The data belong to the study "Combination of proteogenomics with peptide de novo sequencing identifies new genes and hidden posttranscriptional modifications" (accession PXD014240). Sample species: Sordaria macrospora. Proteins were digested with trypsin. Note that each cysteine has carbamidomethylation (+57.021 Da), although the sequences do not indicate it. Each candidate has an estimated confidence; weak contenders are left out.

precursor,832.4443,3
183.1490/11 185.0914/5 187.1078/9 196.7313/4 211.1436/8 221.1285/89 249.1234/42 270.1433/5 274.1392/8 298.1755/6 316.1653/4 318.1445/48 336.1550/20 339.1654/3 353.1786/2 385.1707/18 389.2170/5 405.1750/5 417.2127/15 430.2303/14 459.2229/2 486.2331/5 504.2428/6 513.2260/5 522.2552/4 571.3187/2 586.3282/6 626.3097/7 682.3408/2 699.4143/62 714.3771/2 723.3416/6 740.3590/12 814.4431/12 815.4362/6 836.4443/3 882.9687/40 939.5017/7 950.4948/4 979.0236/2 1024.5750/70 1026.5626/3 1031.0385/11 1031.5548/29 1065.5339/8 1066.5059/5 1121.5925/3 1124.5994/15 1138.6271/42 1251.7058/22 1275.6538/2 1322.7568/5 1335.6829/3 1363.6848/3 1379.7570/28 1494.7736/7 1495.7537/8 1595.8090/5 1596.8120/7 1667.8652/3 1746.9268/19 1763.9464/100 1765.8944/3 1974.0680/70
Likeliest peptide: TFSVSPLPATDGALNPIDLRPGEK 0.99
Mods: none
Formula: C111H179N29O36
Mass error: +1.7 ppm
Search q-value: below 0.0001
Species: Sordaria macrospora
Neutral mass: 2494.311 Da
Matched peaks:
- 430.2303: y4
- 586.3282: y5
- 699.4143: y6
- 814.4431: y7
- 1024.5750: y9
- 1138.6271: y10
- 1251.7058: y11
- 1322.7568: y12
- 1379.7570: y13
- 1494.7736: y14
- 1763.9464: y17
- 1974.0680: y19
- 1031.0385: y20 2+
- 249.1234: b2
- 336.1550: b3
- 522.2552: b5
- 1121.5925: y10-NH3
- 1746.9268: y17-NH3
- 979.0236: y19-NH3 2+
- 318.1445: b3-H2O
- 417.2127: b4-H2O
- 504.2428: b5-H2O
- 714.3771: b7-H2O
- 221.1285: a2
- 183.1490: internal-PL-CO
- 185.0914: internal-SP
- 187.1078: internal-SV
- 211.1436: internal-PL
- 270.1433: internal-PAT
- 274.1392: internal-SVS
- 298.1755: internal-SPL
- 385.1707: internal-PATD
- 513.2260: internal-PATDGA